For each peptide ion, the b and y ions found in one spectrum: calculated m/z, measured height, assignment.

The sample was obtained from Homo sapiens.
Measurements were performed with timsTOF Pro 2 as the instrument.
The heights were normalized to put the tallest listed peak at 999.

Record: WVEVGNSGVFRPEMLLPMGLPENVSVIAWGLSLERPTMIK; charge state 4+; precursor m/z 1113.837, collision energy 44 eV
  Ion at 1319.708, int. 999 <y_24++>
  Ion at 1120.609, int. 812 <y_20++>
  Ion at 907.967, int. 718 <b_16++>
  Ion at 415.198, int. 572 <b_3+>
  Ion at 1072.083, int. 552 <y_19++>
  Ion at 1155.592, int. 489 <b_21++>
  Ion at 1231.622, int. 448 <b_11+>
  Ion at 829.384, int. 437 <b_8+>
  Ion at 956.493, int. 437 <b_17++>
  Ion at 851.424, int. 416 <b_15++>
  Ion at 514.266, int. 406 <b_4+>
  Ion at 928.452, int. 395 <b_9+>
  Ion at 1205.662, int. 343 <y_22++>
  Ion at 1501.820, int. 302 <y_13+>
  Ion at 745.439, int. 291 <y_6+>
  Ion at 1244.703, int. 281 <y_11+>
  Ion at 286.155, int. 260 <b_2+>
  Ion at 1050.524, int. 250 <b_19++>
  Ion at 1177.151, int. 229 <y_21++>
  Ion at 589.338, int. 219 <y_5+>
  Ion at 1107.066, int. 166 <b_20++>
  Ion at 772.362, int. 125 <b_7+>
  Ion at 1432.792, int. 125 <y_26++>
  Ion at 571.287, int. 104 <b_5+>
  Ion at 1326.669, int. 104 <b_24++>
  Ion at 1457.717, int. 104 <b_13+>

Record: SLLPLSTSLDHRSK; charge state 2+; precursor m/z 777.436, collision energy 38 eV
  Ion at 1030.528, int. 999 <y_9+>
  Ion at 201.123, int. 982 <b_2+>
  Ion at 524.344, int. 740 <b_5+>
  Ion at 1240.664, int. 706 <y_11+>
  Ion at 1143.612, int. 413 <y_10+>
  Ion at 411.260, int. 207 <b_4+>

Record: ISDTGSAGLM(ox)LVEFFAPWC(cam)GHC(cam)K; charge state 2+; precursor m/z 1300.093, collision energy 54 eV
  Ion at 661.254, int. 999 <y_5+>
  Ion at 561.251, int. 980 <b_6+>
  Ion at 802.394, int. 867 <b_9+>
  Ion at 501.224, int. 735 <y_4+>
  Ion at 689.310, int. 603 <b_8+>
  Ion at 1015.424, int. 207 <y_8+>

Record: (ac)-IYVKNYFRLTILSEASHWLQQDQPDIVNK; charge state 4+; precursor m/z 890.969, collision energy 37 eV
  Ion at 889.945, int. 999 <y_15++>
  Ion at 261.156, int. 609 <y_2+>
  Ion at 343.198, int. 599 <y_6++>
  Ion at 1218.132, int. 579 <y_21++>
  Ion at 360.224, int. 509 <y_3+>
  Ion at 891.993, int. 470 <b_14++>
  Ion at 813.446, int. 450 <y_7+>
  Ion at 1054.524, int. 290 <y_18++>
  Ion at 412.221, int. 100 <b_6++>
  Ion at 649.341, int. 100 <y_11++>

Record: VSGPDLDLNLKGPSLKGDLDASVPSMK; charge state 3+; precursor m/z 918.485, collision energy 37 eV
  Ion at 324.673, int. 999 <y_6++>
  Ion at 462.238, int. 858 <y_4+>
  Ion at 684.320, int. 811 <b_7+>
  Ion at 979.025, int. 670 <y_19++>
  Ion at 1146.608, int. 658 <b_23++>
  Ion at 569.293, int. 611 <b_6+>
  Ion at 801.414, int. 599 <y_16++>
  Ion at 753.912, int. 576 <b_15++>
  Ion at 1053.557, int. 564 <b_21++>
  Ion at 456.209, int. 540 <b_5+>
  Ion at 1149.622, int. 494 <y_22++>
  Ion at 817.959, int. 364 <b_16++>
  Ion at 561.307, int. 341 <y_5+>
  Ion at 911.447, int. 317 <b_9+>
  Ion at 719.376, int. 306 <y_7+>
  Ion at 1093.080, int. 259 <y_21++>
  Ion at 772.903, int. 247 <y_15++>
  Ion at 1035.567, int. 247 <y_20++>
  Ion at 624.319, int. 153 <y_12++>
  Ion at 1018.039, int. 153 <b_20++>
  Ion at 947.487, int. 129 <y_9+>
  Ion at 1152.626, int. 129 <b_11+>
  Ion at 648.339, int. 118 <y_6+>
  Ion at 922.003, int. 118 <y_18++>
  Ion at 1119.535, int. 118 <y_11+>
  Ion at 1209.647, int. 118 <b_12+>

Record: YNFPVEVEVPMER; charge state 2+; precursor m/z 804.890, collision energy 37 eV
  Ion at 532.255, int. 999 <y_4+>
  Ion at 278.114, int. 992 <b_2+>
  Ion at 1184.598, int. 978 <y_10+>
  Ion at 760.366, int. 963 <y_6+>
  Ion at 631.323, int. 855 <y_5+>
  Ion at 988.477, int. 762 <y_8+>
  Ion at 425.182, int. 453 <b_3+>
  Ion at 621.303, int. 431 <b_5+>
  Ion at 435.202, int. 367 <y_3+>
  Ion at 859.434, int. 352 <y_7+>
  Ion at 1087.545, int. 316 <y_9+>
  Ion at 522.235, int. 230 <b_4+>
  Ion at 849.414, int. 208 <b_7+>
  Ion at 1331.666, int. 187 <y_11+>
  Ion at 750.346, int. 93 <b_6+>
  Ion at 304.162, int. 79 <y_2+>
  Ion at 978.457, int. 72 <b_8+>
  Ion at 1077.525, int. 72 <b_9+>

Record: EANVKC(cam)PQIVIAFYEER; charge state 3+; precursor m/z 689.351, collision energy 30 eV
  Ion at 814.373, int. 999 <y_6+>
  Ion at 570.308, int. 946 <y_9++>
  Ion at 743.336, int. 868 <y_5+>
  Ion at 520.763, int. 789 <b_9++>
  Ion at 464.221, int. 749 <b_8++>
  Ion at 570.298, int. 749 <b_10++>
  Ion at 1040.519, int. 736 <b_9+>
  Ion at 464.232, int. 670 <y_7++>
  Ion at 927.435, int. 657 <b_8+>
  Ion at 933.483, int. 644 <y_15++>
  Ion at 927.457, int. 618 <y_7+>
  Ion at 542.293, int. 592 <b_5+>
  Ion at 662.358, int. 579 <b_12++>
  Ion at 826.927, int. 500 <y_13++>
  Ion at 315.130, int. 381 <b_3+>
  Ion at 1139.588, int. 368 <b_10+>
  Ion at 304.162, int. 355 <y_2+>
  Ion at 372.172, int. 329 <y_5++>
  Ion at 596.267, int. 289 <y_4+>
  Ion at 1026.526, int. 263 <y_8+>
  Ion at 433.204, int. 145 <y_3+>